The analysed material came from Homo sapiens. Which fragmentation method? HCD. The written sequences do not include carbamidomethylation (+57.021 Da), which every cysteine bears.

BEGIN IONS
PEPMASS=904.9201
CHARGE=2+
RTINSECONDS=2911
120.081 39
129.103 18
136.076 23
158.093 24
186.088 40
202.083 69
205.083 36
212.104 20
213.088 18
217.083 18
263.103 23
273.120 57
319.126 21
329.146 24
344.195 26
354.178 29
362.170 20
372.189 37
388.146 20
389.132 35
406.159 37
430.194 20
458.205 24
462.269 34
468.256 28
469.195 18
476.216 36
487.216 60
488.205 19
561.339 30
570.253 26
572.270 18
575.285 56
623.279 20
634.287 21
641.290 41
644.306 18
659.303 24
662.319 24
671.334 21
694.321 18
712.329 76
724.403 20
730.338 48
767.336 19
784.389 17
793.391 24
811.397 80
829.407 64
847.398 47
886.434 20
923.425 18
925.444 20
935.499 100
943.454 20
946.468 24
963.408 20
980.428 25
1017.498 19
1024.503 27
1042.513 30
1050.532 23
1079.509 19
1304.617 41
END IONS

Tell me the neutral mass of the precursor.
In daltons, 1807.826, from (m/z − 1.00728) × 2.

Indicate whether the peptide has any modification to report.
No, there is none to report.

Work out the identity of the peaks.
120.081,immonium F
158.093,int NA-CO
186.088,int NA
202.083,int SN
205.083,y2
217.083,int DT
263.103,int FD
273.120,b4
319.126,y3
329.146,int GGVD
344.195,a5
354.178,b5-H2O
362.170,int VFD
372.189,b5
388.146,y4-H2O
389.132,y4-NH3
406.159,y4
487.216,b6
488.205,y5-NH3
570.253,b7-H2O
641.290,b8-H2O
659.303,b8
712.329,b9-H2O
730.338,b9
811.397,b10-H2O
829.407,b10
886.434,b11
923.425,y9
925.444,b12-H2O
943.454,b12
963.408,y10-NH3
980.428,y10
1024.503,b13-H2O
1042.513,b13
1079.509,y11
1304.617,b15

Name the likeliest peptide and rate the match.
GTGGVDTAAVGGVFDVSNAD
Estimated probability: 0.99

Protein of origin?
Creatine kinase B-type (CKB, P12277), residues 321 to 340.

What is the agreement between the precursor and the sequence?
Calc. m/z 904.9185, error +1.8 ppm.

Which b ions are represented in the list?
b4, b5, b6, b8, b9, b10, b11, b12, b13 and b15.